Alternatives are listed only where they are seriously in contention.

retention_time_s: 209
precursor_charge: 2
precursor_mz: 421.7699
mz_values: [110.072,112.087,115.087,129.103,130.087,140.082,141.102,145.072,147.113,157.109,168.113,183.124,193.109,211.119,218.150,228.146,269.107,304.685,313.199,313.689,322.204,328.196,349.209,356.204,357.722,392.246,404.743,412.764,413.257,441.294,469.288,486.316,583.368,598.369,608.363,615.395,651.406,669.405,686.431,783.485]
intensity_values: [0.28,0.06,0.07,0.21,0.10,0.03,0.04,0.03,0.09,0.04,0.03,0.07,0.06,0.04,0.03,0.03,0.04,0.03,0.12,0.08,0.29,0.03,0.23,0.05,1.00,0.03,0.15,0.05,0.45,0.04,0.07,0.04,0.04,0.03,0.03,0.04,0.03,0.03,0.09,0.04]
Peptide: RAQLRAK (0.99)
Molecular formula: C35H67N15O9
Calculated monoisotopic mass: 841.5246 Da
Matched intensity: 38%
Bond coverage: 6 of 6
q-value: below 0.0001
Protein's organism: Mus musculus
Observed mass: 841.525 Da
Identified fragments: {"y1": 147.113, "y2": 218.150, "y5": 615.395, "y6": 686.431, "b2": 228.146, "b3": 356.204, "b4": 469.288, "b5(2+)": 313.199, "y1-H2O": 129.103, "y1-NH3": 130.087, "y5-NH3": 598.369, "y6-NH3": 669.405, "b2-NH3": 211.119, "b5-NH3": 608.363, "b5-NH3(2+)": 304.685, "a4": 441.294, "parent-H2O(2+)": 412.764, "parent-NH3(2+)": 413.257, "R-NH3 immonium": 112.087}

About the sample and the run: The sample was taken from Mus musculus. Recorded for this sample: fraction: SAX fraction pH 11. Peptides were produced with trypsin as the protease. Note that fragmentation was by HCD.